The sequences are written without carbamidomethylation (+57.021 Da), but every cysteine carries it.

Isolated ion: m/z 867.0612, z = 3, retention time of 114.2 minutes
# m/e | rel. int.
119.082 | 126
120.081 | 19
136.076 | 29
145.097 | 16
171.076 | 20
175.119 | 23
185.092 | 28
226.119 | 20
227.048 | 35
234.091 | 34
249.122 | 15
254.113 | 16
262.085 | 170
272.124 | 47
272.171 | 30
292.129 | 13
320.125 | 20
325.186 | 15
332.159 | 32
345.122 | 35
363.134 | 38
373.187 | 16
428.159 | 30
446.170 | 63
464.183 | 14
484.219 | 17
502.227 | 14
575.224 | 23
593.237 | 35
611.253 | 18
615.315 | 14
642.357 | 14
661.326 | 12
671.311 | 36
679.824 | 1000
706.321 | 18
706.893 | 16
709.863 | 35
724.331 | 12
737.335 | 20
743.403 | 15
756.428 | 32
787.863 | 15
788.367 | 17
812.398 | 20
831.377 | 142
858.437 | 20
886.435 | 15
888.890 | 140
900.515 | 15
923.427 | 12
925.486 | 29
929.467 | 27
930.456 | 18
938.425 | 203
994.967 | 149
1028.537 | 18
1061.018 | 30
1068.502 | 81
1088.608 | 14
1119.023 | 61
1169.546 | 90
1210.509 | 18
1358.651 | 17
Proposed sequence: TCTTFIVDSTDPGGTLCQCGRPR
Conf.: 99%
Also possible: none
Chemical formula: C105H171N33O38S3; Cleavages seen: 12 of 22; Taxon: Homo sapiens; Measured neutral mass: 2598.162 Da; Order not fixed by the main ion series: T1-C2, P12-R21
Matched peaks: 120.081 is F immonium, 175.119 is y1, 234.091 is a2, 249.122 is TF internal, 262.085 is b2, 272.171 is y2, 345.122 is b3-H2O, 363.134 is b3, 446.170 is b4-H2O, 464.183 is b4, 593.237 is b5-H2O, 611.253 is b5, 671.311 is y12-NH3++, 679.824 is y12++, 706.321 is b6-H2O, 724.331 is b6, 737.335 is y13++, 787.863 is y14++, 788.367 is y14++ isotope, 831.377 is y15++, 888.890 is y16++, 938.425 is b8, 994.967 is y18++, 1068.502 is y19++, 1119.023 is y20++, 1169.546 is y21++, 1358.651 is y12

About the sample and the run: This one is from Homo sapiens. Experimental condition: material: colorectal tissue, microdissected cells (FFPE); clinical group: adenoma. The digestion used trypsin. Ions fragmented via HCD.